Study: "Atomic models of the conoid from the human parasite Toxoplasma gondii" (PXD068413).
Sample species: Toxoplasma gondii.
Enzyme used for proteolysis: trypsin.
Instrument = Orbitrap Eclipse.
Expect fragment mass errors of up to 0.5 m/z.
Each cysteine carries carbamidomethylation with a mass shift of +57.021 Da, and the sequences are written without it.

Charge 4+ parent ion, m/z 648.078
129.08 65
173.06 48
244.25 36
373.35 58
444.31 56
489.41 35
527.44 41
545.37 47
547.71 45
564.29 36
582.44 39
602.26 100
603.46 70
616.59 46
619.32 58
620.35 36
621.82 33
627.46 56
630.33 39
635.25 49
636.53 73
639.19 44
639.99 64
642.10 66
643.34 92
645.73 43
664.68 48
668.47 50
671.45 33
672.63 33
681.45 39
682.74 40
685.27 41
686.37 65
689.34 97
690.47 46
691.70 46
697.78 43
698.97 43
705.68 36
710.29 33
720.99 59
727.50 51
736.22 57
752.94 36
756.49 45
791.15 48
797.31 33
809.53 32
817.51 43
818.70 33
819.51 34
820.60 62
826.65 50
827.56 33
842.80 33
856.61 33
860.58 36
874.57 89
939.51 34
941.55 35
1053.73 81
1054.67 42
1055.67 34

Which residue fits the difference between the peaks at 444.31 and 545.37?
Measured gap 101.06 versus residue mass 101.05: a match to threonine (T).

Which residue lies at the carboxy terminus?
Residue: arginine (R).

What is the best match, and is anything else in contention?
ISEVSHETGDATKFNVGGASGTAVVR 0.99

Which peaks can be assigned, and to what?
{"173.06": "a2+", "373.35": "y3+", "444.31": "y4+", "545.37": "y5+", "602.26": "y6+", "689.34": "y7+", "690.47": "y7+ M+1", "817.51": "y9+", "874.57": "y10+"}

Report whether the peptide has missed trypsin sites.
The count is 1, after K13.

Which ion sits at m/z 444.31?
At m/z 444.31: y4+, corresponding to the last 4 residues (AVVR), charge 1+.